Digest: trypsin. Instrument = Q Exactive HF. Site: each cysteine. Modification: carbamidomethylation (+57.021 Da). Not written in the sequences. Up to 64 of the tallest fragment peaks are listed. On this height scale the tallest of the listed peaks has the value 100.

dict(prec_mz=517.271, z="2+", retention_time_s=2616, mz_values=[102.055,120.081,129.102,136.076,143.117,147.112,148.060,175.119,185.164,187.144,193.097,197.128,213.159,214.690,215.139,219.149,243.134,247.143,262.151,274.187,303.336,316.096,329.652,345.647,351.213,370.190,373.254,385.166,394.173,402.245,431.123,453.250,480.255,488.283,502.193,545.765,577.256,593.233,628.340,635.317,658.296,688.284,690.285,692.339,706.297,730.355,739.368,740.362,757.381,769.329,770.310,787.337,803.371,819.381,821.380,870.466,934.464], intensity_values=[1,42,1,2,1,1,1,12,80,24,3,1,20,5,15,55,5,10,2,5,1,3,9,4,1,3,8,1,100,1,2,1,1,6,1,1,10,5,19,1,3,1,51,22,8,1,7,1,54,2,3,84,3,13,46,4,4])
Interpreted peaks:
175.119  y_1
274.187  y_2
373.254  y_3
488.283  y_4
635.317  y_5
692.339  y_6
821.380  y_7
934.464  y_8
213.159  b_2
628.340  y_6-CH4SO
757.381  y_7-CH4SO
803.371  y_7-H2O
870.466  y_8-CH4SO
185.164  a_2
102.055  imm(E)
Proposed sequence: VIEGM(ox)DVVR
Conf.: very likely
Competing matches: VLEGM(ox)DVVR (long shot)
Molecular formula: C43H76N12O15S | Calculated mass: 1032.5274 Da | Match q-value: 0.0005 | Protein match: Peptidyl-prolyl cis-trans isomerase (PPIB, A0A2B4T1D4)